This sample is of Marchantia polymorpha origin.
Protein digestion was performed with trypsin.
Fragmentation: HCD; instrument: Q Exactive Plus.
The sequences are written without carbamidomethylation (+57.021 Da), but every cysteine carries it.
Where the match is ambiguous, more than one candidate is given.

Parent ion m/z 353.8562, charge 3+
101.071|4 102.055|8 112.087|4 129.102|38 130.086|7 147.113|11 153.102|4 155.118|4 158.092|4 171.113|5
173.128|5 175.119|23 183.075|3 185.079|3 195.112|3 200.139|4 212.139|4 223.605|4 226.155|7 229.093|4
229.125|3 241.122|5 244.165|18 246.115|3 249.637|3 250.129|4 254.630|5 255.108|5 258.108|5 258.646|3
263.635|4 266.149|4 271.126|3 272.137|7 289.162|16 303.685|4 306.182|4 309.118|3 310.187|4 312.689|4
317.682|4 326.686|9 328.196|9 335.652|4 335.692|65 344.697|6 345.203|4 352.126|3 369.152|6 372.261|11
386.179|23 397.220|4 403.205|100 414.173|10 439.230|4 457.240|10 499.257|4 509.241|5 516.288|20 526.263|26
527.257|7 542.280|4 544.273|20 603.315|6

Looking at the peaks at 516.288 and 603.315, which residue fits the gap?
The gap is 87.027, which matches serine (S), residue mass 87.032.

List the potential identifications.
KAQESINNR
Estimated probability: 99%
Competing matches: nothing close

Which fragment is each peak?
403.205 y3+, 526.263 b5-H2O+, 386.179 y3-NH3+, 175.119 y1+, 544.273 b5+, 516.288 y4+, 289.162 y2+, 457.240 b4+, 328.196 b3+, 102.055 imm. E, 272.137 y2-NH3+, 603.315 y5+, 258.108 int QE, 499.257 y4-NH3+, 112.087 imm. R-NH3, 158.092 y1-NH3+, 200.139 b2+, 263.635 b5-H2O++, 310.187 b3-H2O+, 439.230 b4-H2O+, 229.093 int NN, 101.071 imm. Q, 258.646 y4++, 229.125 b4++

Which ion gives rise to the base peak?
m/z 403.205 is due to y3+, that is, the last 3 residues (NNR), charge 1+.

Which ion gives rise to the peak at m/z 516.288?
The signal at m/z 516.288 corresponds to y4+, namely the last 4 residues (INNR), charge 1+.

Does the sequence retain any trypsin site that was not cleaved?
1 in total, after K1.

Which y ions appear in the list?
y1, y2, y3, y4 and y5.